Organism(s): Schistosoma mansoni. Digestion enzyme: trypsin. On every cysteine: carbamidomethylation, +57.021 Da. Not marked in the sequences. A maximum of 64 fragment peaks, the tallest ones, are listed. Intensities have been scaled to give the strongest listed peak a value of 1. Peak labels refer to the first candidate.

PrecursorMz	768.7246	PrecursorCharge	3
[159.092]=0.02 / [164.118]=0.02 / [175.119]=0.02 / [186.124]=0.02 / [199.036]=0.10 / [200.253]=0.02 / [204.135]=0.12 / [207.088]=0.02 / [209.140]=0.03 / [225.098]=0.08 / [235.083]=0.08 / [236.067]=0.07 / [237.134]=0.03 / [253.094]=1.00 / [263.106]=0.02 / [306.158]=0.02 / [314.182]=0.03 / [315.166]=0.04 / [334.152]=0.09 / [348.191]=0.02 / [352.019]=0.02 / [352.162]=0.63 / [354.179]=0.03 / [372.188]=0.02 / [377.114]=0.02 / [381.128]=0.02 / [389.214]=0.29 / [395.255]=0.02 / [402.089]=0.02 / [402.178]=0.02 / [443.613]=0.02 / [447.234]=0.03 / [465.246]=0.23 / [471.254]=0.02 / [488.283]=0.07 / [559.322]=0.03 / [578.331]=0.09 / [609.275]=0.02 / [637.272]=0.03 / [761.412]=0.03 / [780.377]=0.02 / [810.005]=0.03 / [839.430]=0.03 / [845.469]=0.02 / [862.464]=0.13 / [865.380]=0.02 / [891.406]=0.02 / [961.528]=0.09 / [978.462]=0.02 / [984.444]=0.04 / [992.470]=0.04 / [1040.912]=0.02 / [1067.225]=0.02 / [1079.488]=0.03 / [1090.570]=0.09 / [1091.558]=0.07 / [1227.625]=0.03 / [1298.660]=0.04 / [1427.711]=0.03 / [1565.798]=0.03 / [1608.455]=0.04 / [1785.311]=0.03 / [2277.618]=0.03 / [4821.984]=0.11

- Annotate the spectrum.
  204.14 is y2 +GK; 389.21 is y4 +GQ; 488.28 is y5 +V; 559.32 is y6 +A; 761.41 is y8 +TT; 862.46 is y9 +T; 961.53 is y10 +V; 1090.57 is y11 +E; 1227.63 is y12 +H; 1298.66 is y13 +A; 1427.71 is y14 +E; 253.09 is b2 +DH; 352.16 is b3 +V; 465.25 is b4 +L; 578.33 is b5 +L; 186.12 is y2-18; 314.18 is y3-18; 315.17 is y3-17; 372.19 is y4-17; 471.25 is y5-17; 235.08 is b2-18; 334.15 is b3-18; 447.23 is b4-18; 225.10 is a2; 209.14 is int. HV-28; 237.13 is int. HV

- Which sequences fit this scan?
  DHVLLGGGQEAHEVTTTAVGQGK [99%]

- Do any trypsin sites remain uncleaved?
  Missed sites: 0.

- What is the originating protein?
  Eukaryotic translation initiation factor 3 subunit I (A0A3Q0KBV4), residues 243 to 265.